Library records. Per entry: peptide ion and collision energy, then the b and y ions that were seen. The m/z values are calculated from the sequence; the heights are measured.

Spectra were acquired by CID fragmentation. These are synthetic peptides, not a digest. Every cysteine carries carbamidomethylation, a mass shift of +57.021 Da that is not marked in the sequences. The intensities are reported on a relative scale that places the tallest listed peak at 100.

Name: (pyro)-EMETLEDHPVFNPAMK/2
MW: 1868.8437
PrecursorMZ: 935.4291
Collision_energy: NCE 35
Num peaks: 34
278.1533 3 y2
349.1904 1 y3
372.1224 2 b3
446.2432 24 y4
452.2415 2 y8^2
473.1701 13 b4
520.7709 6 y9^2
560.2861 10 y5
578.2844 5 y10^2
586.2542 5 b5
642.8057 2 y11^2
699.3477 7 y12^2
707.3545 16 y6
712.8112 2 b12^2
715.2967 3 b6
749.8716 18 y13^2
761.3376 7 b13^2
796.8561 2 b14^2
806.4229 7 y7
814.3929 3 y14^2
830.3237 1 b7
862.3763 1 b15^2
903.4757 100 y8
967.3826 35 b8
1040.5345 23 y9
1064.4353 2 b9
1155.5615 20 y10
1163.5038 15 b10
1284.6041 15 y11
1310.5721 15 b11
1397.6882 4 y12
1424.6151 35 b12
1592.7050 10 b14
1723.7455 7 b15

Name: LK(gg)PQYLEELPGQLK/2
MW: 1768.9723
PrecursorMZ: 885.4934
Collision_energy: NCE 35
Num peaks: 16
356.2292 22 b2
542.3297 18 y5
655.4138 5 y6
707.8824 14 y12^2
744.4039 3 b5
784.4564 4 y7
812.4407 2 b13^2
828.9514 7 y13^2
857.4880 4 b6
913.4989 6 y8
986.5306 3 b7
1026.5830 6 y9
1115.5731 3 b8
1189.6464 6 y10
1228.6572 10 b9
1414.7577 100 y12

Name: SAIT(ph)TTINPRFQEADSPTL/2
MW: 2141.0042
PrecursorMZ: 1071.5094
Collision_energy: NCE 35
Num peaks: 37
330.2024 9 y3
417.2344 9 y4
532.2613 2 y5
554.2222 2 b5
582.2882 1 y10^2
603.2985 4 y6
655.2698 2 b6
732.3410 6 y7
744.3781 1 y13^2
768.3539 5 b7
770.3638 1 b13^2
794.9019 1 y14^2
845.4258 2 y15^2
860.3996 4 y8
863.3958 2 b15^2
882.3969 10 b8
906.9118 10 b16^2
935.9327 2 y16^2
955.4382 1 b17^2
979.4496 1 b9
992.4748 3 y17^2
1005.9620 11 b18^2
1007.4680 3 y9
1027.9934 2 y18^2
1135.5507 5 b10
1163.5691 3 y10
1260.6219 100 y11
1282.6191 5 b11
1374.6648 43 y12
1410.6777 8 b12
1487.7489 8 y13
1539.7203 6 b13
1588.7965 10 y14
1610.7574 10 b14
1689.8442 2 y15
1725.7843 16 b15
1812.8164 14 b16

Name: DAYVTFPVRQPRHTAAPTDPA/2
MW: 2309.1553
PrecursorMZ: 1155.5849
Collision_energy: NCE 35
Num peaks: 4
1005.0212 10 b18^2
1062.5347 100 b19^2
1098.0714 5 y20^2
1133.5698 1 y11

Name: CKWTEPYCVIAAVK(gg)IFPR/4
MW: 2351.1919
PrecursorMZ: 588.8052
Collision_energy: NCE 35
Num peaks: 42
175.1190 1 y1
272.1717 7 y2
289.1329 1 b2
339.2064 2 y8^3
353.1549 10 b5^2
387.7347 7 y5^2
401.6812 6 b6^2
409.9239 1 y10^3
419.2401 10 y3
437.2689 5 y6^2
463.2675 6 y11^3
472.7874 2 y7^2
475.2122 5 b3
483.2129 12 b7^2
508.3060 6 y8^2
517.6219 2 y12^3
532.3242 10 y4
549.9728 100 y13^3
563.2283 13 b8^2
564.8480 11 y9^2
576.2599 4 b4
607.6323 2 b14^3
612.7625 5 b9^2
614.3823 15 y10^2
626.6696 3 y15^3
645.3270 1 b15^3
669.3045 4 b10^2
688.6960 7 y16^3
694.3976 15 y11^2
705.3025 24 b5
731.3943 1 y17^3
740.3416 2 b12^2
774.4621 3 y5
775.9292 10 y12^2
789.8758 3 b13^2
802.3552 2 b6
824.4556 17 y13^2
873.5305 2 y6
910.9448 2 b14^2
939.5007 1 y15^2
965.4186 2 b7
1015.6047 1 y8

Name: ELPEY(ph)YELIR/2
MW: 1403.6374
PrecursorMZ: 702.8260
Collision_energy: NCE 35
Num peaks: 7
288.2030 1 y2
401.2871 1 y3
530.3297 1 y4
581.7626 100 y8^2
693.3930 8 y5
936.4227 2 y6
1162.5181 2 y8

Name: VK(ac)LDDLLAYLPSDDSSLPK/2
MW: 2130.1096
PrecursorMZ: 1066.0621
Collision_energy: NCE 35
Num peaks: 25
383.2653 1 b3
498.2922 1 b4
531.3137 5 y5
613.3192 2 b5
646.3406 3 y6
646.8221 1 y12^2
726.4033 4 b6
761.3676 2 y7
839.4873 8 b7
844.4249 1 b15^2
848.3996 4 y8
910.5244 15 b8
931.4751 1 y17^2
945.4524 100 y9
1016.5279 2 y18^2
1058.5364 20 y10
1073.5878 8 b9
1186.6718 37 b10
1221.5997 34 y11
1292.6368 25 y12
1405.7209 9 y13
1518.8051 1 y14
1748.8589 1 y16
1861.9430 1 y17
1887.9586 4 b17

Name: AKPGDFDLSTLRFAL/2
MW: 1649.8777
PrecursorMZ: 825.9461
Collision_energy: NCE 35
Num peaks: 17
469.2405 2 b5
506.3085 4 y4
619.3926 2 y5
651.3461 3 b12^2
720.4403 3 y6
724.8802 2 b13^2
726.3801 100 y13^2
731.3359 4 b7
760.3988 7 b14^2
790.4276 3 y14^2
807.4723 8 y7
920.5564 12 y8
1035.5834 4 y9
1182.6517 7 y10
1297.6787 1 y11
1354.7002 2 y12
1451.7529 20 y13

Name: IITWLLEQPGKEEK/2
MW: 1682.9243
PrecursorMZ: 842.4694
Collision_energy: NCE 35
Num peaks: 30
276.1554 5 y2
328.2231 5 b3
405.1980 6 y3
514.3024 24 b4
529.2798 3 y9^2
533.2930 2 y4
585.8219 5 y10^2
590.3144 5 y5
627.3865 21 b5
640.3741 2 b11^2
678.8615 28 y11^2
687.3672 100 y6
704.8954 2 b12^2
729.3854 77 y12^2
740.4705 14 b6
769.4167 3 b13^2
785.9274 5 y13^2
815.4258 31 y7
869.5131 14 b7
944.4683 50 y8
997.5717 21 b8
1057.5524 64 y9
1094.6245 2 b9
1151.6459 1 b10
1170.6365 39 y10
1279.7408 2 b11
1356.7158 10 y11
1408.7834 20 b12
1457.7634 12 y12
1537.8260 11 b13

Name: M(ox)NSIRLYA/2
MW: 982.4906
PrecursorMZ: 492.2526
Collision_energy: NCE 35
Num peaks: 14
253.1183 18 y2
262.0856 16 b2
309.6550 2 b5^2
349.1176 8 b3
366.2024 17 y3
447.7287 100 b7^2
462.2017 4 b4
522.3035 18 y4
618.3028 9 b5
635.3875 18 y5
722.4196 23 y6
731.3868 38 b6
836.4625 3 y7
894.4502 4 b7

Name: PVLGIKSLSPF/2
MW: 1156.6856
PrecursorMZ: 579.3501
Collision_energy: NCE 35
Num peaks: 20
197.1284 14 b2
263.1390 63 y2
310.2125 10 b3
350.1711 18 y3
367.2340 8 b4
463.2551 1 y4
480.3181 16 b5
481.2895 6 y9^2
496.8106 12 b10^2
530.8237 2 y10^2
550.2871 6 y5
608.4130 4 b6
678.3821 22 y6
695.4450 1 b7
791.4662 10 y7
808.5291 24 b8
848.4876 33 y8
895.5612 100 b9
961.5717 64 y9
1060.6401 3 y10

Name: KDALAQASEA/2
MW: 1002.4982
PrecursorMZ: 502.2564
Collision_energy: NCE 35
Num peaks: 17
219.0975 10 y2
244.1292 6 b2
306.1296 17 y3
314.1767 1 b6^2
315.1663 12 b3
349.6952 4 b7^2
377.1667 27 y4
393.2112 6 b8^2
428.2504 56 b4
457.7325 100 b9^2
576.2624 27 y6
627.3461 52 b6
689.3464 5 y7
698.3832 48 b7
760.3835 2 y8
785.4152 38 b8
914.4578 15 b9

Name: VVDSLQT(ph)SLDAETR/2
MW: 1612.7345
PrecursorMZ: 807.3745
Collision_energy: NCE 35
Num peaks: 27
276.1666 72 y2
314.1711 24 b3
396.1983 1 y7^2
401.2031 33 b4
405.2092 63 y3
476.2463 64 y4
486.7053 16 y8^2
514.2871 17 b5
591.2733 100 y5
607.2767 19 y10^2
642.3457 32 b6
650.7927 29 y11^2
704.3574 83 y6
708.3062 45 y12^2
757.8403 36 y13^2
791.3893 46 y7
910.3918 7 b8
972.4034 40 y8
1023.4758 25 b9
1100.4619 21 y9
1138.5028 28 b10
1209.5399 24 b11
1213.5460 17 y10
1300.5780 15 y11
1338.5825 33 b12
1415.6050 13 y12
1439.6301 28 b13

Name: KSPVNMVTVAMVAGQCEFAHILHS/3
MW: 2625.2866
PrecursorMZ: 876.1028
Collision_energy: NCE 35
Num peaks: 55
313.1870 3 b3
339.1901 2 y6^2
356.1928 5 y3
412.2554 3 b4
429.2311 5 b8^2
469.2769 10 y4
477.2456 2 y8^2
478.7653 5 b9^2
514.2839 8 b10^2
526.2984 3 b5
557.2609 10 y9^2
579.8041 8 b11^2
606.3358 16 y5
629.3383 8 b12^2
649.8010 11 y11^2
657.3389 13 b6
664.8569 5 b13^2
677.3729 11 y6
685.3195 13 y12^2
693.3676 10 b14^2
734.8537 8 y13^2
756.4073 6 b7
757.3969 11 b15^2
800.3740 15 y14^2
824.4413 23 y7
835.8925 21 y15^2
837.4122 10 b16^2
857.4550 100 b8
885.4267 5 y16^2
901.9335 5 b17^2
935.9506 11 y17^2
953.4839 10 y8
956.5234 8 b9
975.4677 6 b18^2
985.4847 11 y18^2
1010.9863 3 b19^2
1027.5604 21 b10
1051.0050 19 y19^2
1079.5157 18 b20^2
1108.0265 19 y20^2
1113.5146 16 y9
1136.0577 13 b21^2
1157.5607 48 y21^2
1158.6010 56 b11
1192.5999 45 b22^2
1206.0870 37 y22^2
1241.5731 6 y10
1249.6030 31 y23^2
1257.6694 5 b12
1261.1293 5 b23^2
1298.5946 18 y11
1328.7065 8 b13
1369.6317 15 y12
1385.7279 3 b14
1468.7002 3 y13